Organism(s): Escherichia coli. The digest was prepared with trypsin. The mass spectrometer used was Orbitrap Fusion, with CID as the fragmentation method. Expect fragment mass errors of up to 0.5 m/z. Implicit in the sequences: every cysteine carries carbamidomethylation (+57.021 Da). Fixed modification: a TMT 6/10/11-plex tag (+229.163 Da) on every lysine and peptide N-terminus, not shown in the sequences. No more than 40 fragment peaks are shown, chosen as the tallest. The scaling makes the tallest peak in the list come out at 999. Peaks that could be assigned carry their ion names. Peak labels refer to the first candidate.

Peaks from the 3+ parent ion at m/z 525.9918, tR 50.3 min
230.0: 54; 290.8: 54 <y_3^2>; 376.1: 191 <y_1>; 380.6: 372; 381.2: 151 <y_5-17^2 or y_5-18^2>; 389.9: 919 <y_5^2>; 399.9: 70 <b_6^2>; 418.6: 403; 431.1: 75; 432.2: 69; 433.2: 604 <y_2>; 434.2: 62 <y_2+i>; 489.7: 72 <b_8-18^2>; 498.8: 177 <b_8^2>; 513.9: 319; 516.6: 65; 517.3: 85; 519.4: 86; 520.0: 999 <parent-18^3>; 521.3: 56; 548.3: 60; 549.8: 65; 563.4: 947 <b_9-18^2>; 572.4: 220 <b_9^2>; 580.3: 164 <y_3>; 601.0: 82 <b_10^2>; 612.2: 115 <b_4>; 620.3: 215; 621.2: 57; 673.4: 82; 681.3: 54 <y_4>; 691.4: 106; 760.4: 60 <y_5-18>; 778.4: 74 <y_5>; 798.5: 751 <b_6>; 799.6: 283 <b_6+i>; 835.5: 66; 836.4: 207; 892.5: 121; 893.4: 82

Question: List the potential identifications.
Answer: ALVVGEPTFGK (0.99)

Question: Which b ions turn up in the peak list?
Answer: b4, b6, b8, b9 and b10.

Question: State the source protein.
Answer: Tail-specific protease (prc, P23865), residues 467 to 477.

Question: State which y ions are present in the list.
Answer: y1, y2, y3, y4 and y5.

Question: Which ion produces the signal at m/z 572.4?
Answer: Identity of m/z 572.4: b_9^2 - the first 9 residues (ALVVGEPTF), charge 2+.